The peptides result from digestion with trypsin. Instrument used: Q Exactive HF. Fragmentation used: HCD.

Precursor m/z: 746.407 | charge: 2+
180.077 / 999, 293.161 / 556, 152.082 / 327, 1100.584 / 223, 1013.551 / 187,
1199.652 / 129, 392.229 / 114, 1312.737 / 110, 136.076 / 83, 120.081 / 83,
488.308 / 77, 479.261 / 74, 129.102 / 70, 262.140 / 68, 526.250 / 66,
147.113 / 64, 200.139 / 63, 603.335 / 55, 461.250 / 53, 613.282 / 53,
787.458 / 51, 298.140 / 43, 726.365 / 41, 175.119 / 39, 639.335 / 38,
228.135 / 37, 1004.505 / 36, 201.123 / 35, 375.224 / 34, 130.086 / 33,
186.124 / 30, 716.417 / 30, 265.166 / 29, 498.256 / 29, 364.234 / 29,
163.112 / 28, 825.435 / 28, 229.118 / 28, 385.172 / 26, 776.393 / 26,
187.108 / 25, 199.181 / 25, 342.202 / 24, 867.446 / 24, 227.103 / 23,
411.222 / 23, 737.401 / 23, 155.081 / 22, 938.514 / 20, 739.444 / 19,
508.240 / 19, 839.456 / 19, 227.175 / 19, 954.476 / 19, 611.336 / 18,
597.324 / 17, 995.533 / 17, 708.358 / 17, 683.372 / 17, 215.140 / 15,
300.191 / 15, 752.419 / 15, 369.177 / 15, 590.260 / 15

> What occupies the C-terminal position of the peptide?
Lysine, symbol K.

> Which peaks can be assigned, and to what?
{"y(1)": 147.113, "y(2)": 262.140, "y(3)": 375.224, "y(4)": 488.308, "y(5)": 603.335, "y(6)": 716.417, "y(7)": 787.458, "y(9)": 1013.551, "y(10)": 1100.584, "y(11)": 1199.652, "y(12)": 1312.737, "b(1)": 180.077, "b(2)": 293.161, "b(3)": 392.229, "b(4)": 479.261, "b(7)": 776.393, "b(9)": 1004.505, "y(1)-H2O": 129.102, "y(1)-NH3": 130.086, "y(9)-H2O": 995.533, "b(4)-H2O": 461.250, "a(1)": 152.082, "a(2)": 265.166, "a(3)": 364.234, "parent-H2O 2+": 737.401, "internal-VS": 187.108, "internal-LL-CO": 199.181, "internal-LD-CO": 201.123, "internal-PE": 227.103, "internal-LL": 227.175, "internal-LD": 229.118, "internal-PEA": 298.140, "internal-LVS": 300.191, "internal-LDL": 342.202, "internal-SPEA": 385.172, "internal-PEAL": 411.222, "internal-PEALD": 526.250, "internal-PEALDL": 639.335}

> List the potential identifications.
(ac)-HLVSPEALDLLDK
Reliability: fairly high